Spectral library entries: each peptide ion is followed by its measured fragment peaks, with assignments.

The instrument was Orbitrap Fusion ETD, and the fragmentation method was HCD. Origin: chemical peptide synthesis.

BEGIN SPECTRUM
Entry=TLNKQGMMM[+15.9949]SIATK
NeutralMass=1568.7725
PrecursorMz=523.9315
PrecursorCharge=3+
101.071:6 <imm. Q>,
102.055:1,
104.053:7 <imm. M>,
120.081:3,
129.102:19 <y1-18>,
130.086:4 <y1-17>,
136.075:1,
143.118:5,
147.113:9 <y1>,
169.134:4,
171.149:3,
173.128:1 <int SI-28>,
175.119:4,
178.221:3,
180.102:24,
185.165:1,
187.144:100 <a2>,
197.128:4 <b2-18>,
199.145:4,
201.124:1 <int SI>,
209.091:5,
215.139:15 <b2>,
219.116:2,
225.133:3,
226.119:12,
230.150:1 <y2-18>,
243.145:11 <int NK>,
244.100:3,
248.161:10 <y2>,
261.127:10,
304.162:14,
319.197:11 <y3>,
346.178:3,
348.159:1 <int M[+15.9949]SI>,
349.204:5,
353.192:3,
360.196:3,
371.203:7 <int NKQ>,
373.206:1 <int SIAT>,
399.200:5 <y7^2+>,
432.281:3 <y4>,
480.922:2,
483.267:3,
496.591:1,
499.218:3,
501.303:1 <y5-18>,
502.264:8,
502.595:8 <precursor-64^3+>,
515.261:1,
517.930:3 <precursor-18^3+>,
519.313:17 <y5>,
542.234:1,
548.253:3 <y10-18^2+>,
555.758:11,
573.290:4,
589.308:4 <y11-64^2+>,
589.818:2 <y11-64^2+ isotope>,
602.350:6 <y6-64>,
605.294:9,
612.295:1 <y11-18^2+>,
614.315:1,
621.305:11 <y11^2+>,
622.826:6,
626.300:3 <b11^2+>,
637.811:5,
642.360:6 <b6>,
645.818:1,
646.327:12 <y12-64^2+>,
647.321:2,
654.827:17,
660.806:2,
666.351:12 <y6>,
669.318:4 <y12-18^2+>,
669.814:12 <y12-17^2+>,
678.328:46 <y12^2+>,
683.813:2,
694.324:1,
696.348:4,
702.879:1 <y13-64^2+>,
728.341:5,
733.394:7 <y7-64>,
734.868:8 <y13^2+>,
756.370:1 <b7-17>,
773.396:6 <b7>,
797.390:14 <y7>,
833.376:3,
834.386:3,
921.453:6 <y9-64>,
928.429:3 <y8>,
933.433:2,
985.448:14 <y9>,
997.414:5,
998.430:2,
1005.491:1,
1032.474:3,
1049.520:5 <y10-64>,
1095.498:1 <y10-18>,
1096.488:4 <y10-17>,
1110.500:4,
1113.507:10 <y10>
END SPECTRUM
ID confidence: 98%

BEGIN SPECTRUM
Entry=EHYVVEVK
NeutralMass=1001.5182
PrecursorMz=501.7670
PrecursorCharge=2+
102.055:5 <a1>,
110.071:12 <imm. H>,
129.102:36 <y1-18>,
130.086:21 <y1-17>,
136.076:2 <imm. Y>,
147.113:48 <y1>,
156.076:2,
166.061:9,
175.119:4,
176.082:4,
178.205:2,
178.221:2,
194.092:2,
199.144:2 <int VV>,
201.124:2 <int VE-28>,
204.077:4,
221.103:42,
228.135:1,
228.171:9 <y2-18>,
229.117:9 <int VE>,
235.144:4 <int YV-28>,
239.113:10 <a2>,
244.165:1,
244.829:1,
246.181:75 <y2>,
249.098:98 <b2-18>,
250.078:10,
263.138:11 <int YV>,
267.109:76 <b2>,
273.135:1 <int HY-28>,
276.064:7,
298.141:4,
301.129:4 <int HY>,
328.186:13 <int VVE>,
357.213:15 <y3-18>,
362.208:10 <int YVV>,
375.223:15 <y3>,
384.167:4,
389.151:2,
392.181:3,
400.199:2 <int HYV>,
412.161:46 <b3-18>,
416.254:2,
427.256:4 <int VVEV>,
428.192:1,
430.172:33 <b3>,
437.244:39 <y7^2+>,
463.257:4,
470.255:2,
474.293:30 <y4>,
483.236:12,
483.754:4,
484.247:14,
491.251:23 <int YVVE>,
492.761:84 <precursor-18^2+>,
493.749:1,
511.230:36 <b4-18>,
529.240:17 <b4>,
562.319:2,
573.360:39 <y5>,
573.462:1,
582.303:3,
590.321:6,
600.310:1 <a5>,
610.299:19 <b5-18>,
628.309:20 <b5>,
658.279:2,
693.358:1,
712.328:1,
722.310:1,
727.374:2,
729.353:3 <a6>,
736.424:100 <y6>,
739.339:22 <b6-18>,
757.353:22 <b6>,
776.401:2,
818.431:1,
828.433:1 <a7>,
856.422:3 <b7>
END SPECTRUM
ID confidence: 99%

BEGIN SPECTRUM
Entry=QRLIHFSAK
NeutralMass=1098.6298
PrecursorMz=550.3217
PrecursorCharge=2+
101.071:8 <a1>,
110.071:16 <imm. H>,
120.081:37 <imm. F>,
129.102:100 <y1-18>,
130.087:36 <y1-17>,
136.076:53,
143.118:4,
147.113:72 <y1>,
147.447:4,
147.460:7,
147.472:8,
157.134:4,
173.128:8,
175.119:47,
178.204:7,
178.221:8,
182.044:4,
183.113:4,
183.149:5,
185.165:4,
199.071:4,
200.140:36 <y2-18>,
201.124:9 <y2-17>,
204.134:5,
207.112:37 <int FS-28>,
215.139:4,
216.132:4,
217.378:4,
218.150:19 <y2>,
223.108:5,
228.135:8,
229.117:4,
233.167:6,
235.108:15 <int FS>,
244.165:4,
247.110:6,
258.143:4,
260.196:5,
265.119:7,
284.160:8,
285.134:5 <int HF>,
294.184:7,
303.177:7,
305.181:24 <y3>,
310.704:7,
324.701:23 <b5^2+>,
331.220:17,
355.191:8,
389.224:5 <b6-18^2+>,
398.237:18,
432.744:30 <b7-18^2+>,
437.216:16,
441.752:50 <b7^2+>,
452.251:22 <y4>,
468.266:25 <b8-18^2+>,
477.272:8 <b8^2+>,
483.346:5 <a4>,
486.267:18,
489.369:4,
494.267:19,
508.256:4,
511.335:17 <b4>,
528.282:6,
532.300:8,
532.793:6,
533.284:20,
540.785:21,
541.261:18,
541.314:51 <precursor-18^2+>,
541.808:57 <precursor-17^2+>,
544.614:7,
589.303:12 <y5>,
598.328:6,
648.396:38 <b5>,
660.339:5,
675.322:5,
680.267:21,
686.348:5,
693.289:5,
761.384:7,
765.380:7,
767.458:7 <a6>,
789.384:5,
791.289:7,
795.464:20 <b6>,
799.439:6,
806.374:8,
808.316:7,
836.439:7,
850.442:6,
854.376:13,
855.407:6,
858.440:5,
864.469:6,
870.419:8,
871.421:16,
882.487:16 <b7>,
936.502:6 <b8-17>,
953.506:16,
971.534:9
END SPECTRUM
ID confidence: 98%

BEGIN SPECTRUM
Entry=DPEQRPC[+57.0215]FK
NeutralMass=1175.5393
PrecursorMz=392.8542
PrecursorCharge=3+
102.055:11 <imm. E>,
110.071:15,
112.086:6 <imm. R-17>,
115.086:3,
120.081:46 <imm. F>,
125.071:13,
129.066:4,
129.102:74 <y1-18>,
130.087:30 <y1-17>,
136.076:16,
147.113:36 <y1>,
153.065:3,
157.096:6,
158.092:5,
159.112:3,
167.081:11,
168.064:6,
173.128:3,
175.119:30,
178.212:5,
183.148:3,
185.092:46 <a2>,
195.076:9 <b2-18>,
199.108:19 <int PE-28>,
201.123:14,
209.092:7 <int PE-18>,
213.087:10 <b2>,
227.103:13 <int PE>,
240.097:9,
253.093:5,
256.136:3,
258.090:10 <int PC[+57.0215]>,
268.138:3,
276.134:7 <y4^2+>,
294.182:17 <y2>,
307.093:23,
314.145:6,
316.155:9,
319.484:11,
322.189:16,
325.488:15,
339.172:7,
347.686:15,
348.509:8,
348.837:7,
352.162:16,
354.187:13 <y5^2+>,
354.511:100 <y8^3+>,
357.840:11,
359.205:15,
370.679:6,
373.184:5,
375.167:10,
381.174:24,
384.679:10,
396.197:10 <int EQR-18>,
409.211:9,
409.703:54 <y6-17^2+>,
414.207:8 <int EQR>,
418.215:66 <y6^2+>,
423.211:21,
424.670:3,
444.212:8,
454.208:6 <y3>,
458.211:6,
460.240:6,
465.220:12,
467.212:10,
472.249:8,
473.732:66 <y7-18^2+>,
478.726:7,
479.736:6,
482.737:92 <y7^2+>,
484.207:3,
487.728:28,
495.264:6,
511.263:7 <int PEQR>,
513.250:5,
522.748:6 <y8-17^2+>,
531.264:31 <y8^2+>,
533.266:3,
542.252:6 <int QRPC[+57.0215]>,
551.266:36 <y4>,
562.272:3,
599.326:7,
625.276:3,
653.279:10,
661.326:8,
671.289:9,
686.361:15,
689.326:6,
690.322:8,
707.353:14,
772.358:11,
790.368:14,
800.351:8,
818.362:13,
835.420:8 <y6>,
836.403:9,
964.470:8 <y7>
END SPECTRUM
ID confidence: 99%

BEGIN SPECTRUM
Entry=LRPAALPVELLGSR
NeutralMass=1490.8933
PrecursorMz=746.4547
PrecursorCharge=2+
101.071:4,
120.081:7,
129.102:47,
130.086:4,
135.856:3,
136.075:4,
147.113:10,
147.464:2,
158.092:2 <y1-17>,
171.113:4 <int LG>,
175.119:16 <y1>,
178.217:6,
183.112:3,
185.104:2,
186.606:4,
200.140:31,
201.123:2,
211.144:4 <int LP>,
215.139:4,
240.135:8 <int PAA>,
253.166:79 <b2-17>,
260.196:6,
270.193:61 <b2>,
295.212:8,
302.147:6 <y3-17>,
313.224:15,
314.151:2,
319.174:2 <y3>,
325.220:3,
353.177:2,
353.219:6 <int PAAL>,
357.216:4,
374.240:5,
383.180:5,
400.255:6,
415.232:2 <y4-17>,
423.260:4,
441.198:4,
455.297:7,
460.256:2,
474.290:7 <b9^2+>,
488.254:7,
492.294:4 <y9^2+>,
513.289:2,
521.312:11,
530.832:2 <b10^2+>,
531.292:13,
545.340:16 <y5>,
586.323:5,
605.381:2 <b6-17>,
611.862:14 <y12^2+>,
615.844:2,
622.402:10 <b6>,
636.337:6,
681.393:5 <y13-17^2+>,
681.907:2,
689.911:4 <y13^2+>,
692.385:4,
710.879:5,
711.383:5,
714.887:2,
715.371:2,
718.407:2,
722.440:5,
725.438:6,
728.422:5,
728.933:2,
736.888:10,
737.433:16,
737.951:15 <precursor-17^2+>,
749.421:9,
752.332:2,
778.420:2,
779.424:8,
814.444:2,
815.401:5,
818.528:2 <b8>,
870.508:27 <y8>,
892.512:8,
893.501:10,
926.531:2,
943.465:7,
947.568:17 <b9>,
961.498:61,
983.590:6 <y9>,
991.572:4,
992.571:4,
1054.622:7 <y10>,
1060.653:6 <b10>,
1090.533:8,
1092.532:12,
1093.551:4,
1119.633:5,
1173.731:2 <b11>,
1174.751:2 <b11 isotope>,
1179.572:30,
1222.715:100 <y12>,
1222.984:2,
1292.648:16,
1317.786:5 <b13>
END SPECTRUM
ID confidence: 99%